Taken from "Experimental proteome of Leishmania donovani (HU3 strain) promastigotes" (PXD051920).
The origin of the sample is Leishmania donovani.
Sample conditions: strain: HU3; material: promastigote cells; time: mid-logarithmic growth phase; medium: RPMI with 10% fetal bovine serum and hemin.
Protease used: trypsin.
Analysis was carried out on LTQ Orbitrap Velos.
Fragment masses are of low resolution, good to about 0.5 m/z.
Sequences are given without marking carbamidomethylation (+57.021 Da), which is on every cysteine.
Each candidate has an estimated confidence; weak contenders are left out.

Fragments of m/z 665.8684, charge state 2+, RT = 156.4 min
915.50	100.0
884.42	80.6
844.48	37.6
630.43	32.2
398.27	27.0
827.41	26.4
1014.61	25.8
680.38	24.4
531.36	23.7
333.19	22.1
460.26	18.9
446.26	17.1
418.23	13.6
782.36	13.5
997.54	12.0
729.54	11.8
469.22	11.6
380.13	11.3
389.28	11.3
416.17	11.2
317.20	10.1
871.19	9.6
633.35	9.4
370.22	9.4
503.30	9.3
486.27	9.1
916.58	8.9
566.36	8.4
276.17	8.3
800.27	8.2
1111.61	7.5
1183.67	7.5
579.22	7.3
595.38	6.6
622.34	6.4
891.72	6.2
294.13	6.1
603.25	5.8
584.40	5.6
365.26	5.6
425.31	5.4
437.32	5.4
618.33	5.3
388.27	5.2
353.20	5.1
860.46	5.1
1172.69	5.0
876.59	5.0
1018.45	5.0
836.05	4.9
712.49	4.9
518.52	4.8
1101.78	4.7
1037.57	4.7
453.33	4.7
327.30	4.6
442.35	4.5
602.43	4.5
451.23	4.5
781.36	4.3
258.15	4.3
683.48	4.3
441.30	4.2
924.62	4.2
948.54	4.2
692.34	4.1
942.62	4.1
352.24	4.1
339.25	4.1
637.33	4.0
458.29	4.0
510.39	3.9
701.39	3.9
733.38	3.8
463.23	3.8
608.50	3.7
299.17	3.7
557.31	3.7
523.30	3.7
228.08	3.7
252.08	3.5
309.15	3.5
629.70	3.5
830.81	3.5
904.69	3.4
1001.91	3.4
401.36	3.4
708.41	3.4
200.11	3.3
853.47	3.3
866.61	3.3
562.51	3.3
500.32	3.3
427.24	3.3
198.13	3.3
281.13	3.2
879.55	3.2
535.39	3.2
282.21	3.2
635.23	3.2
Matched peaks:
* 198.13 = b3-H2O
* 258.15 = y2-H2O
* 276.17 = y2
* 299.17 = b4-H2O
* 317.20 = b4
* 388.27 = a5
* 389.28 = y3
* 398.27 = b5-H2O
* 416.17 = b5
* 442.35 = y4-H2O
* 460.26 = y4
* 469.22 = b6-H2O
* 531.36 = y5
* 602.43 = b7
* 630.43 = y6
* 701.39 = b8
* 712.49 = y7-NH3
* 729.54 = y7
* 782.36 = b9-H2O
* 827.41 = y8-NH3
* 844.48 = y8
* 853.47 = b10-H2O
* 915.50 = y9
* 916.58 = y9 13C
* 942.62 = b11
* 997.54 = y10-NH3
* 1014.61 = y10
* 1037.57 = b12-H2O
* 1172.69 = y12
ID: ASGTVADVVAALEK
Assignment confidence: 99%
Modifications: none
Chemical formula: C57H99N15O21
Cleavages seen: 10 of 13
Precursor neutral mass: 1329.722 Da